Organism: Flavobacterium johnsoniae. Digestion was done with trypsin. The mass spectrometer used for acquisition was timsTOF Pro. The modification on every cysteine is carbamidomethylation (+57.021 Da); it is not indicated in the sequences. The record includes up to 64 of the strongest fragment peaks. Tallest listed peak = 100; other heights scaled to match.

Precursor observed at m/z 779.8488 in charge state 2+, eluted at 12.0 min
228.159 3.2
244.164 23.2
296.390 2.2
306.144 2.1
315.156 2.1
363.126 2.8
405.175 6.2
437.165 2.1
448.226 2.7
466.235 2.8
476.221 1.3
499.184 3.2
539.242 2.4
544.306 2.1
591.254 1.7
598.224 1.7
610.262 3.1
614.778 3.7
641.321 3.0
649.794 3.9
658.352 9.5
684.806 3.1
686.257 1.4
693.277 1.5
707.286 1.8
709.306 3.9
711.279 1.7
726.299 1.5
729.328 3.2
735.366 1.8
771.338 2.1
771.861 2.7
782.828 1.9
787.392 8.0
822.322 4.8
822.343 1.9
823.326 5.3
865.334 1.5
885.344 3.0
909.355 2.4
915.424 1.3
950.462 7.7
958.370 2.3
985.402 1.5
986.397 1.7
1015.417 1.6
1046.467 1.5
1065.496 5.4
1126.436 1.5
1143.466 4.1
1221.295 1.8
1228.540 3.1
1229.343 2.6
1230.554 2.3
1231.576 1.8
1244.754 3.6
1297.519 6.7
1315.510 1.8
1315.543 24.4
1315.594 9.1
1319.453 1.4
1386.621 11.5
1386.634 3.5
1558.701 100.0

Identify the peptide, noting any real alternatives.
#1 TAASYDYENGKDPK (90%)

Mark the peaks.
244.16: y2 | 437.17: int. ASYD | 476.22: b5-18 | 544.31: y5 | 614.78: y10^2 | 641.32: y6-17 | 658.35: y6 | 684.81: y12-18^2 | 729.33: y13^2 | 771.34: precursor-17^2 | 787.39: y7 | 950.46: y8 | 1015.42: b9 | 1065.50: y9 | 1228.54: y10 | 1297.52: b12-18 | 1315.54: b12 | 1315.59: y11 | 1386.62: y12 | 1558.70: precursor

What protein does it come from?
DUF5723 domain-containing protein (SAMN05444388_10549, A0A1M5NL36), residues 227 to 240.